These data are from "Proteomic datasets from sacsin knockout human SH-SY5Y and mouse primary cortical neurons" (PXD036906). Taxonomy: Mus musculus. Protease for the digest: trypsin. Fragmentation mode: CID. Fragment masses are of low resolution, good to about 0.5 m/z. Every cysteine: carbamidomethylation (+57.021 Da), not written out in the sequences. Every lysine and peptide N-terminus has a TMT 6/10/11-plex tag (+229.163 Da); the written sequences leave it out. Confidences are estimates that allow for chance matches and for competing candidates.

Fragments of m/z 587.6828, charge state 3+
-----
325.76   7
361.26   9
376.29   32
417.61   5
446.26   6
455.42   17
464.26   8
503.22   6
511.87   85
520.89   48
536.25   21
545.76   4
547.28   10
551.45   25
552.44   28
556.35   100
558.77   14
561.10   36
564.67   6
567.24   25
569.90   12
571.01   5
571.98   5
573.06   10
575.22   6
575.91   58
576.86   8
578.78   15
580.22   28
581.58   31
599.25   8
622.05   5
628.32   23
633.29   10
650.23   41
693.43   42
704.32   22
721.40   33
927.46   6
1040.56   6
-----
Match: LTAIPTTIANCK
ID confidence: near certain, 99%
Elemental formula: C72[13C]8H139N17[15N]2O22S
Calculated mass: 1760.0272 Da
Error: -0.3 ppm
Share of listed intensity explained: 69%
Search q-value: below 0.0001
Precursor neutral mass: 1760.027 Da
Residues whose order the peaks leave open: L1-I4, P5-T7
Peaks accounted for: 325.76 = y3++, 361.26 = y4++, 376.29 = y1, 417.61 = y5++, 455.42 = b7-H2O++, 464.26 = b7++, 511.87 = b8-H2O++, 520.89 = b8++, 536.25 = y2, 547.28 = b9-H2O++, 556.35 = b9++, 558.77 = y8-NH3++ or y8-H2O++, 567.24 = y8++, 581.58 = prec-H2O+++, 628.32 = b4, 633.29 = y3-NH3, 650.23 = y3, 693.43 = b11++, 704.32 = y4-NH3, 721.40 = y4, 927.46 = b7, 1040.56 = b8